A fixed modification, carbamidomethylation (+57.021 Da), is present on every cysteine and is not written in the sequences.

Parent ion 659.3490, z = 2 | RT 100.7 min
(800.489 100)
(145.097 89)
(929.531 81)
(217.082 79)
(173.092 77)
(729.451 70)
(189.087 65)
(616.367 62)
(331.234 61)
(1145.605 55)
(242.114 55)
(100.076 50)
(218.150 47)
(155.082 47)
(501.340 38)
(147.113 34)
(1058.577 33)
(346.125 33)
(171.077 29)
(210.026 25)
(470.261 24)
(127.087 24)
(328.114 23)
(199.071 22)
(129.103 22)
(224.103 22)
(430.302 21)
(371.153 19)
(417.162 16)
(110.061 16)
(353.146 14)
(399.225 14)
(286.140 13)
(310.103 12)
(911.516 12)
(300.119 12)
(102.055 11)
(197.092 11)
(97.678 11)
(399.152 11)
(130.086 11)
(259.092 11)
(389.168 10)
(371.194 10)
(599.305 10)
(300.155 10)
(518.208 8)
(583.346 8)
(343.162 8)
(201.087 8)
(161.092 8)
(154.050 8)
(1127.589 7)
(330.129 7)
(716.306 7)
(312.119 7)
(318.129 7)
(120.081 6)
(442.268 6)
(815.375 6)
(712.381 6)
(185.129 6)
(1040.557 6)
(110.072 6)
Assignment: ATSEEALDAVLAK (confidence 0.99)
Molecular formula: C56H96N14O22 | Monoisotopic mass: 1316.6824 Da | Error: +0.8 ppm | Intensity explained: 82% | Cleavages seen: 11 of 12 | Source protein: 39S ribosomal protein L28, mitochondrial (LtaPh_3027400, A0A640KN30) | Organism: Leishmania tarentolae | Precursor neutral mass: 1316.683 Da
Interpreted peaks: 147.113 [y1+ +K]; 218.150 [y2+ +A]; 331.234 [y3+ +L]; 430.302 [y4+ +V]; 501.340 [y5+ +A]; 616.367 [y6+ +D]; 729.451 [y7+ +L]; 800.489 [y8+ +A]; 929.531 [y9+ +E]; 1058.577 [y10+ +E]; 1145.605 [y11+ +S]; 173.092 [b2+ +AT]; 389.168 [b4+ +SE]; 518.208 [b5+ +E]; 129.103 [y1-H2O+]; 130.086 [y1-NH3+]; 911.516 [y9-H2O+]; 1040.557 [y10-H2O+]; 1127.589 [y11-H2O+]; 155.082 [b2-H2O+]; 242.114 [b3-H2O+]; 371.153 [b4-H2O+]; 145.097 [a2+]; 161.092 [int TS-CO]; 171.077 [int TS-H2O]; 185.129 [int AL]; 189.087 [int TS]; 199.071 [int SE-H2O]; 201.087 [int EA]; 217.082 [int SE]; 259.092 [int EE]; 286.140 [int DAV]; 300.119 [int TSE-H2O]; 300.155 [int ALD]; 312.119 [int EEA-H2O]; 318.129 [int TSE]; 328.114 [int SEE-H2O]; 330.129 [int EEA]; 346.125 [int SEE]; 371.194 [int ALDA]; 399.225 [int LDAV]; 417.162 [int SEEA]; 102.055 [Imm-E]

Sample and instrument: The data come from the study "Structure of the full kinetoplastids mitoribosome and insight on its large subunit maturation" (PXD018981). Species in the dataset: Leishmania tarentolae and Trypanosoma cruzi cruzi. Proteolysis was carried out with trypsin. Instrument: Q Exactive; fragmentation: HCD.